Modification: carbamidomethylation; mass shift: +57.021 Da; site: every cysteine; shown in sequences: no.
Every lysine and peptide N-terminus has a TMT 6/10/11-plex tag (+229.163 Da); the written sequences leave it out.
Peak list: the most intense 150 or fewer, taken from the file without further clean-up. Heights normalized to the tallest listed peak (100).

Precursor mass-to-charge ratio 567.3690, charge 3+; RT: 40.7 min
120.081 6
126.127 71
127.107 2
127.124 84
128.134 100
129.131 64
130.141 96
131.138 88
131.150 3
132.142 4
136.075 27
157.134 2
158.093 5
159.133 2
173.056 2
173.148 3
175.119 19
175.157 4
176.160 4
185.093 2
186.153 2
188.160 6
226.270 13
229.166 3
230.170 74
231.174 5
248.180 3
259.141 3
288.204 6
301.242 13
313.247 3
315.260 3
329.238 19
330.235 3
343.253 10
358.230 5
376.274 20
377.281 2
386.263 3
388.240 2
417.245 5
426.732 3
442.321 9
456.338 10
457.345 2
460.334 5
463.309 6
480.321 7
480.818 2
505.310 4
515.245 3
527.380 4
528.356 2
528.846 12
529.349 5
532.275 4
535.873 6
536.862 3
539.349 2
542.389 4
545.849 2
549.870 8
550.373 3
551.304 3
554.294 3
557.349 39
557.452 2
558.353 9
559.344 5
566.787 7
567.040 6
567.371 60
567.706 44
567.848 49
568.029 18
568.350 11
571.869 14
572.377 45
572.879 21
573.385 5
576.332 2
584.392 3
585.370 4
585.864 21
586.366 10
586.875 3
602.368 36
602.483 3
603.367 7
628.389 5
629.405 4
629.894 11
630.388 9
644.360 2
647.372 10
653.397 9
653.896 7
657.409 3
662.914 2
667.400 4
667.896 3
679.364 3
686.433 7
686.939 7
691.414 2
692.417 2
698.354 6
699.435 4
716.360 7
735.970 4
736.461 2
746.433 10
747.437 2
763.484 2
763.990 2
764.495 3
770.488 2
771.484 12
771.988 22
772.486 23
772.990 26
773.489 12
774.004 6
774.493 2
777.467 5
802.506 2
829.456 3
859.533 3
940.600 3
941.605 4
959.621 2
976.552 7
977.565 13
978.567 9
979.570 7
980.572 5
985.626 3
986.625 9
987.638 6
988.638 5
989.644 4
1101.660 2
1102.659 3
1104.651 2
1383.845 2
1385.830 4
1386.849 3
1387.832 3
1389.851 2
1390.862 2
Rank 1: VLN[Deamidated]ALKPEK (secure)
Formula: C70[13C]12H141N14[15N]3O20
Calculated mass: 1699.0852 Da
Precursor error: -0.0 ppm
Explained intensity: 59%
Backbone bonds with an ion: 8 of 8
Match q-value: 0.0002
Source protein: Monofunctional C1-tetrahydrofolate synthase, mitochondrial (MTHFD1L, Q6UB35)
Organism: Homo sapiens
Measured neutral mass: 1699.085 Da
Assignments: 376.274 (y1); 505.310 (y2); 602.368 (y3); 959.621 (y4); 480.321 (y4++); 536.862 (y5++); 572.377 (y6++); 629.894 (y7++); 686.433 (y8++); 329.238 (b1); 442.321 (b2); 557.349 (b3); 628.389 (b4); 549.870 (b6++); 662.914 (b8++); 941.605 (y4-H2O); 301.242 (a1); 567.371 (parent+++); 542.389 (int. ALK); 657.409 (int. N[Deamidated]ALK); 230.170 (intact tag); 126.127 (reporter); 127.124 (reporter); 128.134 (reporter); 129.131 (reporter); 130.141 (reporter); 131.138 (reporter); 131.150 (reporter); 132.142 (reporter isotope); 231.174 (intact tag isotope); 480.818 (y4++ isotope); 550.373 (b6++ isotope); 558.353 (b3 isotope); 567.706 (parent+++ isotope); 572.879 (y6++ isotope); 573.385 (y6++ 2nd isotope); 603.367 (y3 isotope); 686.939 (y8++ isotope)

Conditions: The sample was obtained from Homo sapiens. The protein sample was treated with trypsin for digestion. Tandem mass spectra were obtained on Orbitrap Fusion by means of HCD fragmentation.